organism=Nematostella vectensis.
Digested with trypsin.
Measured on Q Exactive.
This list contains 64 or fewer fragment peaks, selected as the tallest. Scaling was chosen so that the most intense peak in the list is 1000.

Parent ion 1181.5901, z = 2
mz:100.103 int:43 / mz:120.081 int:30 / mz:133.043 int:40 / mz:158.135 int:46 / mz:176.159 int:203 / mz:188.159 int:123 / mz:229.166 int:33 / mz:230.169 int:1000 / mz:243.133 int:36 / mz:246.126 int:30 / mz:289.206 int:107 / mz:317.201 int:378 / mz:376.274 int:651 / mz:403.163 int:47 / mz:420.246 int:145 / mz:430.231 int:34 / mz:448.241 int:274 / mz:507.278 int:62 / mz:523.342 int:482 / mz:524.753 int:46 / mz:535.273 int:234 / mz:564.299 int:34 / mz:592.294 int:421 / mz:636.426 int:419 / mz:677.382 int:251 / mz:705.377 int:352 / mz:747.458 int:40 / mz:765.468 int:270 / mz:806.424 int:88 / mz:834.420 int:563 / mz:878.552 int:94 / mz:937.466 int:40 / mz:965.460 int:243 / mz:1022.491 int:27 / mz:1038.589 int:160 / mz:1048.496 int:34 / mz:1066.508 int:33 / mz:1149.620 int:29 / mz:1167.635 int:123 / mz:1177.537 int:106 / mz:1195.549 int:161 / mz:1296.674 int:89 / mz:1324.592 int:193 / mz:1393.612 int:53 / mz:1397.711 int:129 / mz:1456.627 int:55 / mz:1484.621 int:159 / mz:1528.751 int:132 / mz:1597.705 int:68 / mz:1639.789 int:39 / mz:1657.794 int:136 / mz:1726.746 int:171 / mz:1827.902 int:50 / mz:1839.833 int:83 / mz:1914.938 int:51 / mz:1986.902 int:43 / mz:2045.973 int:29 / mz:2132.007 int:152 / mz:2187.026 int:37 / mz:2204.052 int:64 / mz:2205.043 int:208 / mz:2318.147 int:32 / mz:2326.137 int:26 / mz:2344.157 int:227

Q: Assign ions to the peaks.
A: immonium F = 120.081; immonium C(cam) = 133.043; whole tag = 230.169; IE internal = 243.133; a1 = 289.206; b1 = 317.201; y1 = 376.274; EC(+57.02)I internal = 403.163; a2 = 420.246; b2-H2O = 430.231; b2 = 448.241; a3 = 507.278; y2 = 523.342; b3 = 535.273; a4 = 564.299; b4 = 592.294; y3 = 636.426; a5 = 677.382; b5 = 705.377; y4-H2O = 747.458; y4 = 765.468; a6 = 806.424; b6 = 834.420; y5 = 878.552; a7 = 937.466; b7 = 965.460; y6 = 1038.589; b8-H2O = 1048.496; b8 = 1066.508; y7-H2O = 1149.620; b9-H2O = 1177.537; b9 = 1195.549; y8 = 1296.674; b10 = 1324.592; y9 = 1397.711; a11 = 1456.627; b11 = 1484.621; y10 = 1528.751; b12 = 1597.705; y11-H2O = 1639.789; y11 = 1657.794; b13 = 1726.746; y13 = 1827.902; b14 = 1839.833; y14 = 1914.938; b15 = 1986.902; y15 = 2045.973

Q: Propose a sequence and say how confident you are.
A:
1. (+229.16)-SMSGIEMTEEC(+57.02)IELFK(+229.16) [high]

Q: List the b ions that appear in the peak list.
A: b1, b2, b3, b4, b5, b6, b7, b8, b9, b10, b11, b12, b13, b14 and b15.

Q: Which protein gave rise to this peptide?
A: ADF-H domain-containing protein (NEMVEDRAFT_v1g236760, A7RYS8), residues 4 to 19.

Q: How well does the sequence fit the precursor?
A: Calculated m/z 1181.5909 implies an error of -0.7 ppm.

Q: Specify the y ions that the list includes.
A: y1, y2, y3, y4, y5, y6, y8, y9, y10, y11, y13, y14 and y15.